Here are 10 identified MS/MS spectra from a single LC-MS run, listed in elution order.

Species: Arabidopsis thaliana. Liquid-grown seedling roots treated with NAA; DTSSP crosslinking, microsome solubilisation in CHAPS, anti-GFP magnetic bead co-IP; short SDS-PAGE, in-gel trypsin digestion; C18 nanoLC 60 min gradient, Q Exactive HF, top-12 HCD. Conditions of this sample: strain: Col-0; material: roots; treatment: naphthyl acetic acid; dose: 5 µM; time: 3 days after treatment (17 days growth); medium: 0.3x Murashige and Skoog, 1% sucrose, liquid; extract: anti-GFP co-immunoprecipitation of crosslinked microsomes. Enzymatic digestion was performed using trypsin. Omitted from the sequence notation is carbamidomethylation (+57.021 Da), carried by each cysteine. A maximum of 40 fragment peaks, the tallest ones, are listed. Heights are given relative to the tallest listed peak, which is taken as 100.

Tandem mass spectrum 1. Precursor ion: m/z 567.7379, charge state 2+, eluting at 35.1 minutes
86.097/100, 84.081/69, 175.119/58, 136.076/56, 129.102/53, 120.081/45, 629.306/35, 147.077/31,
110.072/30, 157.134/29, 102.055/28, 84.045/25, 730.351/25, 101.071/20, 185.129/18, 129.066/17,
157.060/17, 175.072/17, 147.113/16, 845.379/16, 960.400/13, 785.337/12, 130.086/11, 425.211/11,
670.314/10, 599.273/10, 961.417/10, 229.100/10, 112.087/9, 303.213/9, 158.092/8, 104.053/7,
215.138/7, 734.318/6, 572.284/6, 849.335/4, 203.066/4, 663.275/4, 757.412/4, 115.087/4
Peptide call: SSDDTGFSYR
Confidence: very strong
Calculated monoisotopic mass: 1133.4625 Da | Precursor error: -1.1 ppm
Peak assignments: 112.09 (R-NH3 immonium), 120.08 (F immonium), 136.08 (Y immonium), 147.08 (a2), 157.06 (b2-H2O), 158.09 (y1-NH3), 175.07 (b2), 175.12 (y1), 425.21 (y3), 572.28 (y4), 629.31 (y5), 730.35 (y6), 845.38 (y7), 960.40 (y8)

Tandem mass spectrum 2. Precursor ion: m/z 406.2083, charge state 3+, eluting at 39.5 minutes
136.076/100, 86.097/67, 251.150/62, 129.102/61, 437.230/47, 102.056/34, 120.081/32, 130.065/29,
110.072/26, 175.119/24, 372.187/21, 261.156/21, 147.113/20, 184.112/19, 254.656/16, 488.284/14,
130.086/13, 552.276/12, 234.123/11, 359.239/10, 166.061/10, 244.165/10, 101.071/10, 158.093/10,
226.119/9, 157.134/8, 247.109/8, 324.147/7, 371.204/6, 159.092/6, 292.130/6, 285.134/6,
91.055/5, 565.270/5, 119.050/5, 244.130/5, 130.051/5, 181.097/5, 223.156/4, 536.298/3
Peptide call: LHWVEYQNK
Confidence: very strong
Calculated monoisotopic mass: 1215.6037 Da | Precursor error: -0.5 ppm
Peak assignments: 86.10 (L/I immonium), 101.07 (Q immonium), 102.06 (E immonium), 110.07 (H immonium), 129.10 (y1-H2O), 130.09 (y1-NH3), 136.08 (Y immonium), 147.11 (y1), 159.09 (W immonium), 223.16 (a2), 244.13 (y2-NH3), 251.15 (b2), 261.16 (y2), 292.13 (int YQ), 324.15 (int HW), 371.20 (y3-H2O), 372.19 (y3-NH3), 437.23 (b3), 536.30 (b4), 552.28 (y4)

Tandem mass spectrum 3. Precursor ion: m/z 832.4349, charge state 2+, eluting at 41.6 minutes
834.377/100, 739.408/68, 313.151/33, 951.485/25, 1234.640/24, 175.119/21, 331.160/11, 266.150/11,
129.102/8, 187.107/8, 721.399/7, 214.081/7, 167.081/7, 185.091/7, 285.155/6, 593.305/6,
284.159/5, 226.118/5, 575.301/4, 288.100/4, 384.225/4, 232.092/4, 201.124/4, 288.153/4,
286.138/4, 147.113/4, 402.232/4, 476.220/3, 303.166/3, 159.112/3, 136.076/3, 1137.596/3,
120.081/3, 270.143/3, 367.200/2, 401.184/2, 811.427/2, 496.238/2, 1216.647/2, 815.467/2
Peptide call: VSGSVPSVPDPGHTTVK
Confidence: strong
Calculated monoisotopic mass: 1662.8577 Da | Precursor error: -1.5 ppm
Peak assignments: 129.10 (y1-H2O), 147.11 (y1), 159.11 (a2), 167.08 (int PS-H2O), 185.09 (int PS), 187.11 (b2), 201.12 (int TV), 214.08 (int SGS-H2O), 226.12 (b3-H2O), 232.09 (int SGS), 266.15 (int SVP-H2O), 284.16 (int SVP), 303.17 (a4), 313.15 (b4-H2O), 331.16 (b4), 496.24 (int PSVPD), 593.31 (int PGHTTV), 721.40 (y7-H2O), 739.41 (y7), 951.49 (y9), 1137.60 (y11), 1234.64 (y12)

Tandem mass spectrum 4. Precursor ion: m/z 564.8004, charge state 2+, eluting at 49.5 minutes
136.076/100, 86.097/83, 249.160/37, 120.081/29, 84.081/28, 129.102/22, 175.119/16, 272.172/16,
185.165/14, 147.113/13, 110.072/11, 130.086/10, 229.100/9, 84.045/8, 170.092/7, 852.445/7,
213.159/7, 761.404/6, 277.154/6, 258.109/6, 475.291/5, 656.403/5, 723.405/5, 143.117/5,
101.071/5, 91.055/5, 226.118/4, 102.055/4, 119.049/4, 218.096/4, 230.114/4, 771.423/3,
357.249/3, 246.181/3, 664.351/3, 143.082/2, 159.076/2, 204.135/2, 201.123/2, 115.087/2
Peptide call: YLETFTQVK
Confidence: very strong
Calculated monoisotopic mass: 1127.5863 Da | Precursor error: -0.0 ppm
Peak assignments: 84.05 (E-H2O immonium), 84.08 (K-NH3 immonium), 86.10 (L/I immonium), 101.07 (Q immonium), 102.06 (E immonium), 120.08 (F immonium), 129.10 (y1-H2O), 130.09 (y1-NH3), 136.08 (Y immonium), 147.11 (y1), 230.11 (int TQ), 246.18 (y2), 249.16 (a2), 277.15 (b2), 475.29 (y4), 723.41 (y6), 852.45 (y7)

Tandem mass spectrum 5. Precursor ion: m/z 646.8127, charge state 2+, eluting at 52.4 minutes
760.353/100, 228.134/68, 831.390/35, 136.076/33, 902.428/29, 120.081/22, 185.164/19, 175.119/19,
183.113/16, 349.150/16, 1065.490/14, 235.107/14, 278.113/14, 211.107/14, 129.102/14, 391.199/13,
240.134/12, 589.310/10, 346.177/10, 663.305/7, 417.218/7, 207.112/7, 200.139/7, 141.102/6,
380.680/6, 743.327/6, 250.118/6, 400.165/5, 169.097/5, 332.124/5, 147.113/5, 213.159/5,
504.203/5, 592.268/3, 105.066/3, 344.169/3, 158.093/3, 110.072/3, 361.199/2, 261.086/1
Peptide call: LNYAAPAACWR
Confidence: very strong
Calculated monoisotopic mass: 1291.6132 Da | Precursor error: -1.8 ppm
Peak assignments: 136.08 (Y immonium), 141.10 (int AP-CO), 158.09 (y1-NH3), 169.10 (int AP), 175.12 (y1), 200.14 (a2), 207.11 (int YA-CO), 211.11 (b2-NH3), 228.13 (b2), 235.11 (int YA), 240.13 (int AAP), 250.12 (int NY-CO), 278.11 (int NY), 344.17 (y2-NH3), 349.15 (int NYA), 361.20 (y2), 380.68 (y6 2+), 391.20 (b3), 400.17 (int PAAC), 504.20 (y3-NH3), 592.27 (y4), 663.31 (y5), 743.33 (y6-NH3), 760.35 (y6), 831.39 (y7), 902.43 (y8), 1065.49 (y9)

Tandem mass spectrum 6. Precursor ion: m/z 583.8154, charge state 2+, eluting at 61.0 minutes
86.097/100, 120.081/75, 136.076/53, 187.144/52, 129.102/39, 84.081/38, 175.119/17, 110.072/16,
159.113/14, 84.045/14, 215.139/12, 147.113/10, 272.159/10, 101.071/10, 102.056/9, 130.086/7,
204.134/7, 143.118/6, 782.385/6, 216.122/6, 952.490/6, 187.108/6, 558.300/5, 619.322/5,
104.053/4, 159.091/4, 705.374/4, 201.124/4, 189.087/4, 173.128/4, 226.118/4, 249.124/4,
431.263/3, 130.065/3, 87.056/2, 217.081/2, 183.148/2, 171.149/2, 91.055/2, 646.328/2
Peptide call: TLGLYGMGGIGK
Confidence: very strong
Calculated monoisotopic mass: 1165.6165 Da | Precursor error: -0.2 ppm
Peak assignments: 84.08 (K-NH3 immonium), 86.10 (L/I immonium), 104.05 (M immonium), 129.10 (y1-H2O), 130.09 (y1-NH3), 136.08 (Y immonium), 147.11 (y1), 187.11 (y2-NH3), 187.14 (a2), 204.13 (y2), 215.14 (b2), 272.16 (b3), 431.26 (y5), 619.32 (y7), 782.39 (y8), 952.49 (y10)

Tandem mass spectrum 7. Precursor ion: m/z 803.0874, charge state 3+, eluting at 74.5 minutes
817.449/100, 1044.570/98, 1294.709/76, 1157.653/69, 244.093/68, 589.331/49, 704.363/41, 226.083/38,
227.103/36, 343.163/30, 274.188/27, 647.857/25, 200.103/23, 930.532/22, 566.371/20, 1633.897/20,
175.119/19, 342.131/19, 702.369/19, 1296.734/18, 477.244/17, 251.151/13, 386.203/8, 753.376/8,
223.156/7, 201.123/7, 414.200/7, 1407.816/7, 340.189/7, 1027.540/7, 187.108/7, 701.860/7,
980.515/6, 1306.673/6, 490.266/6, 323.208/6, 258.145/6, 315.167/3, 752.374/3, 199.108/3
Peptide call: SSSVAQVDPEIHINLIDVSEVR
Confidence: very strong
Calculated monoisotopic mass: 2406.2391 Da | Precursor error: +0.5 ppm
Peak assignments: 175.12 (y1), 187.11 (int SV), 199.11 (int PE-CO), 200.10 (int AQ), 223.16 (int IH-CO), 227.10 (int PE), 244.09 (b3-H2O), 251.15 (int IH), 258.15 (int SVA), 274.19 (y2), 340.19 (int PEI), 342.13 (int DPE), 343.16 (b4-H2O), 386.20 (y3-NH3), 414.20 (b5-H2O), 477.24 (int PEIH), 490.27 (y4), 589.33 (y5), 647.86 (y11 2+), 704.36 (y6), 817.45 (y7), 930.53 (y8), 1027.54 (y9-NH3), 1044.57 (y9), 1157.65 (y10), 1294.71 (y11), 1407.82 (y12), 1633.90 (y14)

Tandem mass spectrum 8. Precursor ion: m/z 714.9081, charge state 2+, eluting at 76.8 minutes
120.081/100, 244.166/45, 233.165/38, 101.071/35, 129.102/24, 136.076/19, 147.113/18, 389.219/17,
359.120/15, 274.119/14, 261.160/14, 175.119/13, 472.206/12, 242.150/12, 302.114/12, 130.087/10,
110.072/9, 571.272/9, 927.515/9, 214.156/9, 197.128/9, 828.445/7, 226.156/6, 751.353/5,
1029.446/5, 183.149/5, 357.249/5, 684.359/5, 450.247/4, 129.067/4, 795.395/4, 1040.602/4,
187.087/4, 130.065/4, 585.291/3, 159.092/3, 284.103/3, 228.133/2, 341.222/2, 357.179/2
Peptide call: FLQIVDENLLPK
Confidence: very strong
Calculated monoisotopic mass: 1427.8024 Da | Precursor error: -0.5 ppm
Peak assignments: 101.07 (Q immonium), 120.08 (F immonium), 129.10 (y1-H2O), 130.09 (y1-NH3), 147.11 (y1), 214.16 (int LQ-CO), 226.16 (y2-H2O), 228.13 (int NL), 233.17 (a2), 242.15 (int LQ), 244.17 (y2), 261.16 (b2), 357.18 (int ENL), 357.25 (y3), 359.12 (int DEN), 389.22 (b3), 472.21 (int DENL), 828.45 (y7), 927.52 (y8), 1040.60 (y9)

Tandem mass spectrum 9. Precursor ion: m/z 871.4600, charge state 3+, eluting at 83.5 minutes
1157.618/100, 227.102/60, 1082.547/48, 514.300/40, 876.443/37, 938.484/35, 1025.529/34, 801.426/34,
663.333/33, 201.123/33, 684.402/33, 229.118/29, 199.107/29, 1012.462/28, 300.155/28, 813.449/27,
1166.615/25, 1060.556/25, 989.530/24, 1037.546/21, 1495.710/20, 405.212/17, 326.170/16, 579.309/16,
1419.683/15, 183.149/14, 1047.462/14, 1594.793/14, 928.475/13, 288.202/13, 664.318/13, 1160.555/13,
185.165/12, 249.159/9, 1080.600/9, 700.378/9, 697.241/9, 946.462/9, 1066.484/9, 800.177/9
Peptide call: VKELVWDPIISSYGPDEGLPELR
Confidence: strong
Calculated monoisotopic mass: 2611.3534 Da | Precursor error: +1.8 ppm
Peak assignments: 288.20 (y2), 300.16 (int EGL), 326.17 (int DPI), 514.30 (y4), 684.40 (y6), 813.45 (y7), 928.48 (y8), 1025.53 (y9), 1080.60 (b9), 1082.55 (y10), 1419.68 (y13)

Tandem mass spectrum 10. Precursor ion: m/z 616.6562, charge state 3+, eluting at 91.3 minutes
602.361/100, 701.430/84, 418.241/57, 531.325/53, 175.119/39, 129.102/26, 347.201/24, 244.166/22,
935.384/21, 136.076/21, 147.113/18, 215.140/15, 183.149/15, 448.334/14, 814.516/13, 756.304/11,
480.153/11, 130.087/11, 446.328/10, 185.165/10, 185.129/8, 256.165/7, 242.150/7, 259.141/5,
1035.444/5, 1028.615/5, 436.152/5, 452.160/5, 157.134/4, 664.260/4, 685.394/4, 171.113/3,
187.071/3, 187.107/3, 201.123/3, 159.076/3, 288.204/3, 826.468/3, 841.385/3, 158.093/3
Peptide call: SSTCLDGVDVLVALAATR
Confidence: very strong
Calculated monoisotopic mass: 1846.9459 Da | Precursor error: +0.5 ppm
Peak assignments: 157.13 (int AL-CO), 158.09 (y1-NH3), 171.11 (int VA), 175.12 (y1), 185.13 (int AL), 256.17 (int ALA), 259.14 (y2-NH3), 347.20 (y3), 418.24 (y4), 436.15 (b4), 531.33 (y5), 602.36 (y6), 664.26 (b6), 701.43 (y7), 814.52 (y8), 935.38 (b9), 1028.62 (y10)